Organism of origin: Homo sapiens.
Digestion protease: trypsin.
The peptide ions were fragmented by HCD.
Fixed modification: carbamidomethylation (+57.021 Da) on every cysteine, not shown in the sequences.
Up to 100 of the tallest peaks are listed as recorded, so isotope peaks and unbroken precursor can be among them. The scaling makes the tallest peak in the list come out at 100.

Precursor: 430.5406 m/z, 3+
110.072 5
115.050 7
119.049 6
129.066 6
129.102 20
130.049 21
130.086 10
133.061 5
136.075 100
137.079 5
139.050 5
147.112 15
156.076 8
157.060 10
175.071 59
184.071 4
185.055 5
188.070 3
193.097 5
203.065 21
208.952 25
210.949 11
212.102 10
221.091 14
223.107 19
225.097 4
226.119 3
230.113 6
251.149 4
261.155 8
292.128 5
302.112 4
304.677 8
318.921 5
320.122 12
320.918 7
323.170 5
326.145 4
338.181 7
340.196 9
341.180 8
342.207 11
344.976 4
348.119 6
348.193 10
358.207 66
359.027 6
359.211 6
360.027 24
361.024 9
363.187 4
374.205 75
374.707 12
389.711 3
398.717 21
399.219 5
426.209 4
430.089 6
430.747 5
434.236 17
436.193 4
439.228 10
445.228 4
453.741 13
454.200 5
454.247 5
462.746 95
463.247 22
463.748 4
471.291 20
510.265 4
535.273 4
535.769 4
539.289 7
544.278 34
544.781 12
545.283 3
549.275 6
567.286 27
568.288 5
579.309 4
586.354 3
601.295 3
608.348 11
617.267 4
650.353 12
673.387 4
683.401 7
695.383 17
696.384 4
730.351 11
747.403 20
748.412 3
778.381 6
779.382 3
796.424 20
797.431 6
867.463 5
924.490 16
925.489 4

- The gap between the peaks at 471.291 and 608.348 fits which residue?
  Spacing 137.057 -> histidine (H), residue mass 137.059.

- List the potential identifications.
  - DSYGATSHLPNK [0.99]

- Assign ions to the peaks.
  Imm-Y 136.075
y9++ 462.746
y3+ 358.207
a2+ 175.071
y10++ 544.278
y9++ 13C 463.247
y7++ 398.717
b2+ 203.065
y7+ 796.424
y1-H2O+ 129.102
y4+ 471.291
y6+ 695.383
y8++ 434.236
y9+ 924.490
y1+ 147.112
internal-YG 221.091
y9-H2O++ 453.741
y10++ 13C 544.781
y5+ 608.348
internal-PN 212.102
y6++ 348.193
y1-NH3+ 130.086
internal-TSHL 439.228
y3-H2O+ 340.196
y2+ 261.155
y3-NH3+ 341.180
y5++ 304.677
internal-SHL 338.181
internal-GAT 230.113
internal-GA 129.066
b3-H2O+ 348.119
y3+ 13C 359.211
y7+ 13C 797.431
y8+ 867.463
Imm-Y 13C 137.079
internal-YGA 292.128
y7++ 13C 399.219
y9-H2O++ 13C 454.247
internal-YG-CO 193.097
Imm-H 110.072
b2-H2O+ 185.055
internal-TSH 326.145
y9+ 13C 925.489
y10-NH3++ 535.769
internal-SH 225.097
internal-HL 251.149
y9++ 13C2 463.748
y6+ 13C 696.384
y10+++ 363.187
y10-H2O++ 535.273
y10++ 13C2 545.283
y7-H2O++ 389.711